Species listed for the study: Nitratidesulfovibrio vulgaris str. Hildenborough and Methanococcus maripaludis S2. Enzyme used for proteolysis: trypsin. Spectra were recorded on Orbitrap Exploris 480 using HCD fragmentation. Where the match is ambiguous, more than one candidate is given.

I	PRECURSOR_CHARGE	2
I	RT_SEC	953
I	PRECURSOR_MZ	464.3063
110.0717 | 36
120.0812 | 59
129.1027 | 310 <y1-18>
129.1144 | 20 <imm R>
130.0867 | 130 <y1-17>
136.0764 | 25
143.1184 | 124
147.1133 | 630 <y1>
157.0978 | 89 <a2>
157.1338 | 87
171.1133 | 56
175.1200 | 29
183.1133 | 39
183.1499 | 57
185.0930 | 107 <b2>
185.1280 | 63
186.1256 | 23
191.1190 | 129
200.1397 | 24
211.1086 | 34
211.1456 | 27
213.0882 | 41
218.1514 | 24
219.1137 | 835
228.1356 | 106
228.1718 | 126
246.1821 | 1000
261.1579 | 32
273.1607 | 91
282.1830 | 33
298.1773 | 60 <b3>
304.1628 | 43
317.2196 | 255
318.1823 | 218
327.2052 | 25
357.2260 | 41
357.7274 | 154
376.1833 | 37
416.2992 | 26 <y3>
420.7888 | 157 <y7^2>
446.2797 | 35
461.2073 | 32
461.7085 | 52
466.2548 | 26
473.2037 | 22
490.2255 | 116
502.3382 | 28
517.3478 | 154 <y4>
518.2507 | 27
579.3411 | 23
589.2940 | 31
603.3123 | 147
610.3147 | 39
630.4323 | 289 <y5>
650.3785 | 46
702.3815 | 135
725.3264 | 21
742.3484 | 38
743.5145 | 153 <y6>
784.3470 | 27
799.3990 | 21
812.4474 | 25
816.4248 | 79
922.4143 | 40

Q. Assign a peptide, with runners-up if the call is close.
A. {"SPILTLRK": "99%"}

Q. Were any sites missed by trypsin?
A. 1, on the C-terminal side of R7.

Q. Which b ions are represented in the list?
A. b2 and b3.